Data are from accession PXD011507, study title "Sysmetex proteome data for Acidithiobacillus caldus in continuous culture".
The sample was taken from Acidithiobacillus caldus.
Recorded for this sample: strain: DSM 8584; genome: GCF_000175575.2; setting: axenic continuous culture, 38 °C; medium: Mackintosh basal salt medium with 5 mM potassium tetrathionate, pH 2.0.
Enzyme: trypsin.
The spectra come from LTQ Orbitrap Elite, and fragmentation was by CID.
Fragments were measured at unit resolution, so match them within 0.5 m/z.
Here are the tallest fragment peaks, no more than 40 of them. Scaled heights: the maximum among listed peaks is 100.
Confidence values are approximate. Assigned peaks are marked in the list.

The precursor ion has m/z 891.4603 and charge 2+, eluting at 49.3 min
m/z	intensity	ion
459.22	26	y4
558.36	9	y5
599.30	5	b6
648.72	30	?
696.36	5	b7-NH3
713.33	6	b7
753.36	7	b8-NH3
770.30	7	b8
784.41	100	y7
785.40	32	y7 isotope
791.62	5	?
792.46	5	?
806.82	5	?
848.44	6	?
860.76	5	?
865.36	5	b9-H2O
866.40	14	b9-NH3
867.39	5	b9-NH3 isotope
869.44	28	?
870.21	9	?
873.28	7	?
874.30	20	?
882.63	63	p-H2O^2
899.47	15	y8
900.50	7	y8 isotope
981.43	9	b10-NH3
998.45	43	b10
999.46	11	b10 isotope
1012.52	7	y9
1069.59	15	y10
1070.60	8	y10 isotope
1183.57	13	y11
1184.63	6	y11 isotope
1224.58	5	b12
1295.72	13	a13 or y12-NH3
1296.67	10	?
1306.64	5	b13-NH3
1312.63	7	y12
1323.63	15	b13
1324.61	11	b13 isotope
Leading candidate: AVDLAENGLDPEVGVQR 99%
PTMs: none
Elemental formula: C75H124N22O28
Cleavages seen: 8 of 16
Protein: Anthranilate synthase component 1 (trpE, A0A1E7YIS7)
Species: Acidithiobacillus caldus
Measured neutral mass: 1780.906 Da
Order taken from the database: A1-A5, P11-E12, G14-R17